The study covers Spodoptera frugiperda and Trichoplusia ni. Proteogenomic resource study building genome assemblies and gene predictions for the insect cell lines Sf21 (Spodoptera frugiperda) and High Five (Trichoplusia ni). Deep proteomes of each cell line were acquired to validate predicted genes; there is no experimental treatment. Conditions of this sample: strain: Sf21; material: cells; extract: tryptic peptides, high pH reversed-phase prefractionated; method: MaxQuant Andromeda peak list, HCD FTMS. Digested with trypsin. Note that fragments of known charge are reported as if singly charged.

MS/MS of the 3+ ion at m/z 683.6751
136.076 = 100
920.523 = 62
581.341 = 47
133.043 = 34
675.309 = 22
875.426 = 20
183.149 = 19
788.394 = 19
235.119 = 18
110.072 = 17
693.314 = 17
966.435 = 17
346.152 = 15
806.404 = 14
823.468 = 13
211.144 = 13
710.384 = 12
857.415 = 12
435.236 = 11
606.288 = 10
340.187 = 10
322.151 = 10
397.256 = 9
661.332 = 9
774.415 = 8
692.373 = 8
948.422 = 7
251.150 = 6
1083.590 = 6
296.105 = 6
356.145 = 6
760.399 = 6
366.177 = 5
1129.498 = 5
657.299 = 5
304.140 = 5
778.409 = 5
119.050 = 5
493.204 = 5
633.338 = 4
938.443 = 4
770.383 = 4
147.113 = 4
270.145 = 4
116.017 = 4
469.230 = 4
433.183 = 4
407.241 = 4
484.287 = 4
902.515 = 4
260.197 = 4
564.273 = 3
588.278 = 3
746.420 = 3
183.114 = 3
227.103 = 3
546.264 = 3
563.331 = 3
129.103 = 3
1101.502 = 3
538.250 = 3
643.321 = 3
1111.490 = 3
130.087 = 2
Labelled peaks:
110.07,immonium H
129.10,y1-H2O
130.09,y1-NH3
133.04,immonium C(cam)
136.08,immonium Y
147.11,y1
183.15,PL-CO internal
211.14,PL internal
227.10,PE internal
235.12,b2
251.15,HL internal
260.20,y2
304.14,PSH-H2O internal
322.15,PSH internal
340.19,PLE internal
346.15,b3-H2O
356.15,PEE internal
397.26,y3
435.24,PSHL internal
469.23,PEEL internal
484.29,y4
493.20,b4
563.33,y5-H2O
581.34,y5
588.28,b5-H2O
606.29,b5
661.33,PLEPSH internal
675.31,b6-H2O
692.37,y6-H2O
693.31,b6
710.38,y6
778.41,a7
788.39,b7-H2O
806.40,b7
823.47,y7
902.52,y8-H2O
920.52,y8
938.44,a8
948.42,b8-H2O
966.44,b8
1083.59,y9
1101.50,a9
1111.49,b9-H2O
1129.50,b9
Interpretation: HPEELSLC[Carbamidomethyl]YPLEPSHLK
Estimated confidence: 99%
Modified residues: carbamidomethylation on C8
Molecular formula: C92H141N23O28S
Matched intensity: 84%
Bonds covered: 14 of 16